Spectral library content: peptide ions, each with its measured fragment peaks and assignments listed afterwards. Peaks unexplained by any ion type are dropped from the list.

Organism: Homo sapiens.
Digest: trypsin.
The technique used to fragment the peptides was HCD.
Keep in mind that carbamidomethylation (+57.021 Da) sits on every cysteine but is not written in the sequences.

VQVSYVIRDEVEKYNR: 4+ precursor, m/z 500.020
	101.072, 26 imm(Q)
	102.056, 14 imm(E)
	136.076, 100 imm(Y)
	158.093, 11 y1-17
	175.120, 54 y1
	200.140, 19 a2
	211.108, 15 b2-17
	228.135, 27 b2
	272.137, 18 y2-17
	289.162, 10 y2
	452.227, 23 y3
	580.323, 25 y4
	604.806, 10 y9^2+
	661.351, 21 y10^2+
	709.361, 12 y5
	710.882, 36 y11^2+
	792.414, 29 y12^2+
	827.417, 19 y13-17^2+
	835.930, 59 y13^2+
	1052.495, 10 y8
Reliability: 0.90